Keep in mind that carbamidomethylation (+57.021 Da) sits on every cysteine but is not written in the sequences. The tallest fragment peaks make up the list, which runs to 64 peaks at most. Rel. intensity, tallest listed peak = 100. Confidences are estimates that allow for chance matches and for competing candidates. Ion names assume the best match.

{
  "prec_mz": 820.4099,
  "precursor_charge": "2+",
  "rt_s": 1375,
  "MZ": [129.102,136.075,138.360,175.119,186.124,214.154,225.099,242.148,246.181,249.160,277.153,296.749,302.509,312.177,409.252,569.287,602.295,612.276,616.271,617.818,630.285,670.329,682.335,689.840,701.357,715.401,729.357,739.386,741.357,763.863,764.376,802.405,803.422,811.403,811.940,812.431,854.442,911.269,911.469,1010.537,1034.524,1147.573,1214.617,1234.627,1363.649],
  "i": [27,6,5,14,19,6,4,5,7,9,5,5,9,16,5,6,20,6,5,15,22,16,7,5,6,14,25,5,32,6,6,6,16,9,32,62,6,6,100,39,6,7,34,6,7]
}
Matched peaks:
y1	175.119
y2	312.177
y4	569.287
y5	670.329
y6	741.357
y7	854.442
y8	911.469
y9	1010.537
y11	1234.627
y11(2+)	617.818
y12	1363.649
y12(2+)	682.335
y13(2+)	763.863
b2	277.153
b5	630.285
b6	729.357
b5-H2O	612.276
a2	249.160
a5	602.295
a6	701.357
p-H2O(2+)	811.403
int. SH	225.099
int. GIA	242.148
imm. Y	136.075
ID: IYESHVGIATQEHR
Confidence in the match: 0.99
PTMs: none | Molecular formula: C71H110N22O23 | Share of listed intensity explained: 58% | Backbone bonds with an ion: 11 of 13 | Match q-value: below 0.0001 | Taxon: Nasonia vitripennis | Order not shown by the fragments: S4-H5, Q11-E12

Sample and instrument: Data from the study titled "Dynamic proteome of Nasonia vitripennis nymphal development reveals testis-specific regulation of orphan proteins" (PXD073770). Species sampled: Nasonia vitripennis. Proteins were subjected to digestion with trypsin. Instrument of acquisition: Q Exactive HF.